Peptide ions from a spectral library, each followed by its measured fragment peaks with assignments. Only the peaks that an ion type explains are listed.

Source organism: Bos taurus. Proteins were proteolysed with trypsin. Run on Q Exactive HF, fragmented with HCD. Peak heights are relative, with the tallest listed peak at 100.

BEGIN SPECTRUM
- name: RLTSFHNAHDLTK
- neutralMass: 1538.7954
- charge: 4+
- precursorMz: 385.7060
147.113/100 (y1)
230.150/17 (y2-H2O)
242.199/22 (a2)
248.160/45 (y2)
270.193/39 (b2)
323.147/23 (internal-HNA)
353.230/22 (b3-H2O)
361.247/28 (y3)
371.239/17 (b3)
428.727/51 (b7²⁺)
430.279/23 (a4)
440.259/46 (b4-H2O)
458.279/83 (b4)
464.241/25 (b8²⁺)
476.269/38 (y4)
577.348/38 (a5)
605.339/69 (b5)
END SPECTRUM
Confidence in the match: firm, 99%

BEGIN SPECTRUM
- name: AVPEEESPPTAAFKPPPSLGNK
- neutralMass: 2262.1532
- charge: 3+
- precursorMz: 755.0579
143.118/18 (a2)
147.112/5 (y1)
171.112/7 (b2)
261.155/3 (y2)
296.159/3 (internal-PPT)
318.178/5 (y3)
356.145/25 (internal-PEE)
367.198/2 (internal-PPTA)
405.230/12 (y8²⁺)
431.258/3 (y4)
438.233/5 (internal-PPTAA)
469.275/2 (y9²⁺)
485.187/17 (internal-PEEE)
572.220/16 (internal-PEEES)
585.300/5 (internal-PPTAAF)
615.344/6 (y6)
669.267/4 (internal-PEEESP)
698.356/44 (y20³⁺)
712.407/12 (y7)
752.906/3 (y15-NH3²⁺)
761.424/41 (y15²⁺)
791.438/5 (y8-H2O)
792.427/5 (y8-NH3)
804.939/20 (y16²⁺)
809.450/100 (y8)
869.466/9 (y17²⁺)
924.982/6 (y18-H2O²⁺)
933.982/24 (y18²⁺)
937.544/6 (y9)
998.507/9 (y19²⁺)
1047.030/8 (y20²⁺)
1084.604/6 (y10)
1155.646/5 (y11)
1424.783/5 (y14)
1521.848/3 (y15)
END SPECTRUM
Confidence in the match: firm, 99%